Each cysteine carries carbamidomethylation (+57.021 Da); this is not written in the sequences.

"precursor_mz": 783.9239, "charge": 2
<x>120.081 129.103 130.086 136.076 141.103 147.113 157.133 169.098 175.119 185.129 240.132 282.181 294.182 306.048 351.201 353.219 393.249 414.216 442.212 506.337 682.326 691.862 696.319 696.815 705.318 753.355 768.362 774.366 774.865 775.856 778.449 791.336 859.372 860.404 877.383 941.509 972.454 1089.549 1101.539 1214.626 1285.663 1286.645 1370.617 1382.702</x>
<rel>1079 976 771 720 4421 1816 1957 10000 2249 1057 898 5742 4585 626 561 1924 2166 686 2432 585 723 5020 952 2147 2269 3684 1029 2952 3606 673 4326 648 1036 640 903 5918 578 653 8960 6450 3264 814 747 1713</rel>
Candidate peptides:
1) IAPALCYGNTIVFK 99%
Calculated mass: 1565.8276 Da; Intensity explained: 72%; Backbone bonds with an ion: 10 of 13; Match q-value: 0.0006; From protein: Aldehyde dehydrogenase family protein (BruAb1_0205, Q57FH0); Position in protein: 158-171; Species: Brucella abortus; Residues whose order the peaks leave open: I1-A2, G8-T10
Fragment ions: y1 +K 147.113; y2 +F 294.182; y3 +V 393.249; y4 +I 506.337; y7 +GNT 778.449; y8 +Y 941.509; y9 +C 1101.539; y10 +L 1214.626; y11 +A 1285.663; y12 2+ +P 691.862; b2 +IA 185.129; b3 +P 282.181; b4 +A 353.219; y1-H2O 129.103; y1-NH3 130.086; a2 157.133; internal AP-CO 141.103; internal AP 169.098; internal APA 240.132; internal PALC 442.212; immonium F 120.081; immonium Y 136.076

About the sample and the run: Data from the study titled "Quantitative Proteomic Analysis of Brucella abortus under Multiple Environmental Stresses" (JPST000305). The sample was prepared from Brucella abortus. Sample details: strain: 104-M; material: cells. The protease used was trypsin. Mass spectrometer: Q Exactive.